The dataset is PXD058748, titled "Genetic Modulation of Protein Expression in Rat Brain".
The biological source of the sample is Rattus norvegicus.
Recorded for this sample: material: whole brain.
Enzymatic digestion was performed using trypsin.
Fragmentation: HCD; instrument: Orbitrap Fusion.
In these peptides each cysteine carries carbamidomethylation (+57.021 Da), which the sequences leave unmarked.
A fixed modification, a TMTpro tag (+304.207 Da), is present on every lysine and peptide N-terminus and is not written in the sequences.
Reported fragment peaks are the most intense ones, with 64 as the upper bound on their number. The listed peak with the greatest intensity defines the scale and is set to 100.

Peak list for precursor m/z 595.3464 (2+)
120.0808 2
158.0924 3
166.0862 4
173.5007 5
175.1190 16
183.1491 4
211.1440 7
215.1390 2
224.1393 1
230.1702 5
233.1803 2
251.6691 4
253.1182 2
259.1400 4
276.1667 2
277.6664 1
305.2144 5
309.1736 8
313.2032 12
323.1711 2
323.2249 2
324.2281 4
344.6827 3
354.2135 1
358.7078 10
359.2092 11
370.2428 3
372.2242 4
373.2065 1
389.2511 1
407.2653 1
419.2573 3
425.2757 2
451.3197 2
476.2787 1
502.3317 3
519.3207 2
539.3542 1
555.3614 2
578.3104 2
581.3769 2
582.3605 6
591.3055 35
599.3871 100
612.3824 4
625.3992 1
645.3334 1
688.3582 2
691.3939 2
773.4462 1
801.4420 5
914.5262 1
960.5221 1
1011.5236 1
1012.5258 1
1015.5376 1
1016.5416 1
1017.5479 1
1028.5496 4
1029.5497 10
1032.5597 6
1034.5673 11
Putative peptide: NGDPLLTR
Chance of being right: 99%
Mods: only the fixed ones
Backbone bonds with an ion: 7 of 7
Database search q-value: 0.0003
Protein: Contactin-4 (Cntn4, Q62845)
Species: Rattus norvegicus
Stretches of unproven order: none
Marked peaks:
* 158.0924 = y1-NH3
* 175.1190 = y1
* 183.1491 = internal PL-CO
* 211.1440 = internal PL
* 215.1390 = internal LT
* 251.6691 = y4++
* 259.1400 = y2-NH3
* 276.1667 = y2
* 305.2144 = tag ion
* 324.2281 = internal PLL
* 372.2242 = y3-NH3
* 389.2511 = y3
* 419.2573 = b1
* 425.2757 = internal PLLT
* 476.2787 = b2
* 502.3317 = y4
* 581.3769 = y5-H2O
* 582.3605 = y5-NH3
* 591.3055 = b3
* 599.3871 = y5
* 688.3582 = b4
* 773.4462 = a5
* 801.4420 = b5
* 914.5262 = b6